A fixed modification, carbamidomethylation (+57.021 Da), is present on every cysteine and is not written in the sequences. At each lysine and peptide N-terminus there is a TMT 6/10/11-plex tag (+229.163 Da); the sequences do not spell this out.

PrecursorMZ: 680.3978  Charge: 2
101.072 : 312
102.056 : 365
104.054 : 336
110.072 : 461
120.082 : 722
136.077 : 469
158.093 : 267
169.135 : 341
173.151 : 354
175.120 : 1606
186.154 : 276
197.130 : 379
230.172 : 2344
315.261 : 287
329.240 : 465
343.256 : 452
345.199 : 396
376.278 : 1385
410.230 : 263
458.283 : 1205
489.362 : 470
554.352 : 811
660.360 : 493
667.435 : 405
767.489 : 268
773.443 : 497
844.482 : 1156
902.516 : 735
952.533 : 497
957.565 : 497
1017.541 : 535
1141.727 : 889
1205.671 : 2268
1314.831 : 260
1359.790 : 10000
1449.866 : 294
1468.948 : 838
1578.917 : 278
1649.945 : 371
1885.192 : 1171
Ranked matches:
* IDAMLAIVER: 99%
Chemical formula: C57[13C]4H107N14[15N]O17S
Calculated monoisotopic mass: 1358.7795 Da
Mass error: +1.2 ppm
Cleavages seen: 7 of 9
Protein match: Stress-induced protein (H16_A0952, Q0KD24)
Residues: 172-181
Protein's organism: Cupriavidus necator
Observed mass: 1358.781 Da
Order taken from the database: A3-M4, V8-E9
Marked peaks:
102.056	imm. E
104.054	imm. M
158.093	y1-NH3
175.120	y1
230.172	whole tag
315.261	a1
343.256	b1
458.283	b2
660.360	b4
773.443	b5
844.482	b6
902.516	y8
957.565	b7
1017.541	y9
1359.790	p

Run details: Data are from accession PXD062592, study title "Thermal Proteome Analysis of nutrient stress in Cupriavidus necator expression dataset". Source species: Cupriavidus necator H16. Sample conditions: strain: H16; material: cells. Cleaved with trypsin. Instrument | Q Exactive. Processing: isotope clusters collapsed and converted to charge 1; other peaks left as measured.